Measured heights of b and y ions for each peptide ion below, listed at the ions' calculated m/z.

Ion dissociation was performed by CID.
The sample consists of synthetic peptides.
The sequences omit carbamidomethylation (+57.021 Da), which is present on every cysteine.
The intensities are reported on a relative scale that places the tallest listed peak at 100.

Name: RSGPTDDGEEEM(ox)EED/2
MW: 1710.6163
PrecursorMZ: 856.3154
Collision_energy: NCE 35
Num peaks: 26
244.140 1 b2
263.087 3 y2
301.162 2 b3
392.130 4 y3
499.262 7 b5
539.165 8 y4
587.236 1 b11 2+
614.289 16 b6
660.754 11 b12 2+
668.208 9 y5
725.275 32 b13 2+
729.316 28 b7
786.338 8 b8
789.797 100 b14 2+
797.251 27 y6
915.380 26 b9
926.293 5 y7
983.315 7 y8
1044.423 20 b10
1098.342 5 y9
1173.465 16 b11
1213.369 2 y10
1320.501 15 b12
1411.469 2 y12
1449.543 13 b13
1468.490 3 y13

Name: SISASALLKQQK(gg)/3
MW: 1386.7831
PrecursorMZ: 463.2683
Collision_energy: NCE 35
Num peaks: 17
201.123 24 b2
261.156 5 y1
288.155 2 b3
323.188 1 y4 2+
379.730 1 y5 2+
389.214 1 y2
436.272 4 y6 2+
471.790 2 y7 2+
500.295 2 b10 2+
515.306 5 y8 2+
517.262 2 b6
550.825 10 y9 2+
564.325 1 b11 2+
594.341 100 y10 2+
645.368 4 y4
650.883 2 y11 2+
758.452 3 y5

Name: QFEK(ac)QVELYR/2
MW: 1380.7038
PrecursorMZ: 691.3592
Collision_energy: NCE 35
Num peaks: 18
276.134 4 b2
338.182 47 y2
405.177 14 b3
451.266 58 y3
489.274 17 y7 2+
553.796 9 y8 2+
575.282 6 b4
580.309 100 y4
627.330 4 y9 2+
679.377 48 y5
703.341 2 b5
802.409 7 b6
807.436 70 y6
931.452 6 b7
977.541 19 y7
1044.536 6 b8
1106.584 19 y8
1207.599 9 b9

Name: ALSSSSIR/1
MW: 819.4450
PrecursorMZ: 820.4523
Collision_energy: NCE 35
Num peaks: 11
272.160 19 b3
288.203 39 y2
359.193 35 b4
375.235 71 y3
446.225 22 b5
462.267 100 y4
533.257 51 b6
549.299 85 y5
636.331 61 y6
646.341 43 b7
749.415 16 y7